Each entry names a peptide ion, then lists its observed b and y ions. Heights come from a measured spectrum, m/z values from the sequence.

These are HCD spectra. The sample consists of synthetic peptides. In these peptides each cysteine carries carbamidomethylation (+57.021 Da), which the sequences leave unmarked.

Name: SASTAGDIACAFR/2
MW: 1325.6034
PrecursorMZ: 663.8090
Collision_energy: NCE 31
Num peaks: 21
159.076 61 b2
175.119 51 y1
246.108 12 b3
322.187 15 y2
393.224 6 y3
418.193 2 b5
455.216 1 y8 2+
475.215 2 b6
490.735 2 y9 2+
553.255 19 y4
590.242 3 b7
620.293 3 y12 2+
624.292 58 y5
703.326 5 b8
737.376 35 y6
774.363 2 b9
852.403 34 y7
909.425 100 y8
980.462 63 y9
1081.510 13 y10
1168.542 17 y11

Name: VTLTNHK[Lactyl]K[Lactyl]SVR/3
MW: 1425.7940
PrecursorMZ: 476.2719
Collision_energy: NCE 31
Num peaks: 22
175.119 32 y1
181.113 1 y3 2+
201.123 38 b2
274.187 7 y2
281.171 1 y4 2+
333.682 1 b6 2+
361.219 17 y3
433.740 2 b7 2+
449.759 22 y6 2+
506.780 25 y7 2+
529.298 1 b5
557.304 75 y8 2+
561.336 20 y4
613.846 100 y9 2+
626.848 1 b10 2+
664.370 96 y10 2+
666.357 5 b6
761.452 26 y5
866.473 4 b7
898.510 16 y6
1012.553 13 y7
1113.601 10 y8

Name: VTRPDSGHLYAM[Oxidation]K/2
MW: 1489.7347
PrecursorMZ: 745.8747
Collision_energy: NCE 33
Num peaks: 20
147.113 19 y1
201.123 3 b2
294.148 47 y2
357.224 24 b3
365.185 43 y3
425.712 100 b8 2+
482.254 86 b9 2+
528.249 31 y4
563.786 56 b10 2+
569.304 44 b5
599.304 88 b11 2+
641.333 31 y5
672.822 28 b12 2+
713.358 19 b7
850.417 54 b8
922.445 8 y8
963.501 54 b9
1126.564 58 b10
1134.525 12 y10
1197.601 42 b11

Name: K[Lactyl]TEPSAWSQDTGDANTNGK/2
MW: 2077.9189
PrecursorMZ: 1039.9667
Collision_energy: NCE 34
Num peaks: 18
204.134 24 y2
302.171 61 b2
318.177 27 y3
419.225 30 y4
431.214 70 b3
533.268 34 y5
604.305 44 y6
719.332 14 y7
776.337 37 y15 2+
776.353 37 y8
877.401 60 y9
992.428 53 y10
1120.487 14 y11
1207.519 100 y12
1393.598 47 y13
1464.635 15 y14
1551.667 15 y15
1648.720 35 y16

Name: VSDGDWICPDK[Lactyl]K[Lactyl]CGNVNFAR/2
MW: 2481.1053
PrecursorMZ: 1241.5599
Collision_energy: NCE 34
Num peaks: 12
175.119 100 y1
187.108 32 b2
246.156 44 y2
302.135 17 b3
393.224 56 y3
474.183 40 b5
507.267 77 y4
606.336 30 y5
660.262 52 b6
720.379 21 y6
773.346 57 b7
777.400 89 y7

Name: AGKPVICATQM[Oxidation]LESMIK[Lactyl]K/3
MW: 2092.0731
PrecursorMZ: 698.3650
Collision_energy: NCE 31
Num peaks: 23
129.066 25 b2
147.113 100 y1
257.161 23 b3
347.229 58 y2
354.214 3 b4
460.313 30 y3
460.760 2 y7 2+
534.277 13 y8 2+
566.366 30 b6
591.353 11 y4
643.833 1 b12 2+
678.385 54 y5
684.349 8 y11 2+
764.364 1 y12 2+
797.434 13 b8
807.428 64 y6
817.391 6 b15 2+
920.512 29 y7
1067.547 26 y8
1173.575 5 b11
1195.606 11 y9
1296.654 2 y10
1367.691 1 y11

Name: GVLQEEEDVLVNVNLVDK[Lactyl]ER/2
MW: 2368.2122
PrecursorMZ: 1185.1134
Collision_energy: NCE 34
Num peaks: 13
157.097 18 b2
175.119 83 y1
270.181 31 b3
504.278 86 y3
718.373 42 y5
831.457 40 y6
945.500 51 y7
1044.568 35 y8
1158.611 100 y9
1257.680 99 y10
1370.764 90 y11
1469.832 33 y12
1584.859 24 y13